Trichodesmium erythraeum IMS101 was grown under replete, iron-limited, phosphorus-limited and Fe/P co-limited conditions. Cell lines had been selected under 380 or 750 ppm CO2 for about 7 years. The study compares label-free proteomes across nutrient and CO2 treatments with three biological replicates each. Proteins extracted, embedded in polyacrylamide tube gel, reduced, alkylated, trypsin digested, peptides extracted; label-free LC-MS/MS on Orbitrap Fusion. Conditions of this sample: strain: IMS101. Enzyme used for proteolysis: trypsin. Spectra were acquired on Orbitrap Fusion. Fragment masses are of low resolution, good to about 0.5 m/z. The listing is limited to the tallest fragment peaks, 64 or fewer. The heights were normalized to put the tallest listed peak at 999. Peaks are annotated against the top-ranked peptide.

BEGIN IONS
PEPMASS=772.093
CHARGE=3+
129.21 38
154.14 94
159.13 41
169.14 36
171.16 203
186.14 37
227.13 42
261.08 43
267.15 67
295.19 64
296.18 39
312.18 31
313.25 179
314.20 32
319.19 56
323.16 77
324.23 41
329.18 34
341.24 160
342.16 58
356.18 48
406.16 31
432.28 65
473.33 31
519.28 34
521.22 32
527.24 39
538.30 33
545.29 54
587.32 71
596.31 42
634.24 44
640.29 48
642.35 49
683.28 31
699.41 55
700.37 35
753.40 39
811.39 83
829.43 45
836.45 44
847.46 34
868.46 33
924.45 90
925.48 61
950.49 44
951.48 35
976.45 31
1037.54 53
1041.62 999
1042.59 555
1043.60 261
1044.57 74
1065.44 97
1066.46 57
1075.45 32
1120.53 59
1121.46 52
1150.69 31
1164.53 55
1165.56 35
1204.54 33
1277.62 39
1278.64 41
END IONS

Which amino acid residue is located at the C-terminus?
K (lysine).

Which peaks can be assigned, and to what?
169.14 = b2-NH3+ | 186.14 = b2+ | 267.15 = b3-H2O+ | 319.19 = y3+ | 406.16 = b8++ | 432.28 = y4+ | 519.28 = b10++ | 527.24 = y5-H2O+ | 545.29 = y5+ | 596.31 = b6+ | 683.28 = b7+ | 811.39 = b8+ | 836.45 = y7+ | 924.45 = b9+ | 925.48 = b9+ isotope | 950.49 = y8+ | 1037.54 = b10+ | 1065.44 = y9+ | 1066.46 = y9+ isotope | 1150.69 = b11+ | 1164.53 = y10+ | 1165.56 = y10+ isotope | 1277.62 = y11+

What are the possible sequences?
* GKVPVDSQLILVDNYQLIGDK (99%)

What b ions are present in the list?
b2, b6, b7, b8, b9, b10 and b11.

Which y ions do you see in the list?
y3, y4, y5, y7, y8, y9, y10 and y11.

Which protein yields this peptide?
Uncharacterized protein (Tery_3483, Q10YV1), residues 199 to 219.

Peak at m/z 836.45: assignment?
m/z 836.45, ion y7+, the last 7 residues (YQLIGDK), charge 1+.